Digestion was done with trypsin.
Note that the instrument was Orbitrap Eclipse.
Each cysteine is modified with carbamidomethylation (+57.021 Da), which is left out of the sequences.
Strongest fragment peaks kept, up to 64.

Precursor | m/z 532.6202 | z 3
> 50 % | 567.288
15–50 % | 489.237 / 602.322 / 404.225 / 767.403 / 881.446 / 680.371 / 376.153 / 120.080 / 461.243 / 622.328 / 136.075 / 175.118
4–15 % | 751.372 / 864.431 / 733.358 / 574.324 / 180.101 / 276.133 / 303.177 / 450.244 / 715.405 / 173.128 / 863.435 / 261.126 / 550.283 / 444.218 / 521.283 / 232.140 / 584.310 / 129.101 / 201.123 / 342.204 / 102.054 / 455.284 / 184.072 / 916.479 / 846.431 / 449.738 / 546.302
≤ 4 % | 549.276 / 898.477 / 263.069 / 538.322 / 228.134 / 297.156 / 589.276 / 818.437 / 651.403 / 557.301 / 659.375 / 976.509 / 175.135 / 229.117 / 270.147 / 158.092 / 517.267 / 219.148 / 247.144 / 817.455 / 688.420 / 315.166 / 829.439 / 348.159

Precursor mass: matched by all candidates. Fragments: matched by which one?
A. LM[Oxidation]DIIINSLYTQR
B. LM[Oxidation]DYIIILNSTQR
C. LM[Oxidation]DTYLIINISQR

Answer A: LM[Oxidation]DIIINSLYTQR. A count of matched b and y ions gives 13 for A, 5 for B and 4 for C.

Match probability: 99%
Peak labels:
- y(1), 175.118
- y(2), 303.177
- y(3), 404.225
- y(4), 567.288
- y(5), 680.371
- y(6), 767.403
- y(7), 881.446
- b(2), 261.126
- b(3), 376.153
- b(4), 489.237
- b(5), 602.322
- b(6), 715.405
- b(8), 916.479
- y(1)-NH3, 158.092
- y(4)-H2O, 549.276
- y(7)-H2O, 863.435
- b(5)-CH4SO, 538.322
- b(5)-H2O, 584.310
- b(6)-CH4SO, 651.403
- b(8)-H2O, 898.477
- a(3), 348.159
- a(4), 461.243
- a(5), 574.324
- int. SL-CO, 173.128
- int. SL, 201.123
- int. IN, 228.134
- int. DI, 229.117
- int. M[Oxidation]D, 263.069
- int. INS-H2O, 297.156
- int. INS, 315.166
- int. DII, 342.204
- int. DIII, 455.284
- Y immonium, 136.075